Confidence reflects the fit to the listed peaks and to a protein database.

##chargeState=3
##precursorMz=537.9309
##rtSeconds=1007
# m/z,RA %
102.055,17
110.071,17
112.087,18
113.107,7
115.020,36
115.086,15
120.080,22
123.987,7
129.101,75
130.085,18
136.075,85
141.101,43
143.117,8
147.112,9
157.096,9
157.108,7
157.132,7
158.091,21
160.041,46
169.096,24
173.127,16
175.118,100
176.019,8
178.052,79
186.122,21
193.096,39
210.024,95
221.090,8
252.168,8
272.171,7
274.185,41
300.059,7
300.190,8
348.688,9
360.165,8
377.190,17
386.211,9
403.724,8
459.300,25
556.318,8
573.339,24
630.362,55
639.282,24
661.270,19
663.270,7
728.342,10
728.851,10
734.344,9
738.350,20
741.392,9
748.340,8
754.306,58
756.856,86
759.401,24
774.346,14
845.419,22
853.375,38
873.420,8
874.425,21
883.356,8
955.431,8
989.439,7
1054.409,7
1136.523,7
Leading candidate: VGYRFDDEGNK(cam)VR, probability 90%
Molecular formula: C69H106N22O23 | Monoisotopic mass: 1610.7801 Da | Bonds covered: 10 of 12 | Species: Streptomyces coelicolor | Measured neutral mass: 1610.771 Da | Stretches of unproven order: Y3-R4, F5-D6
Interpreted peaks: imm. E 102.055 | imm. R-NH3 112.087 | imm. F 120.080 | a2 129.101 | imm. Y 136.075 | b2 157.096 | y1-H2O 157.108 | y1-NH3 158.091 | y1 175.118 | GY-CO internal 193.096 | GY internal 221.090 | y2 274.185 | GYR internal 377.190 | y3 459.300 | y4-NH3 556.318 | y4 573.339 | y5 630.362 | y11^2+ 728.342 | b6 738.350 | y6-H2O 741.392 | y12-NH3^2+ 748.340 | y12^2+ 756.856 | y6 759.401 | b7 853.375 | y7 874.425 | y9 1136.523

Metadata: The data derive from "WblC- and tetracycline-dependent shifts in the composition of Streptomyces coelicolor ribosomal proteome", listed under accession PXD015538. Organism(s): Streptomyces coelicolor A3(2). Conditions of this sample: strain: A3(2); material: 70S ribosome fraction; genotype: wild type; treatment: untreated. Protein digestion was performed with trypsin. The peptide ions were fragmented by HCD; the mass spectrometer was Q Exactive.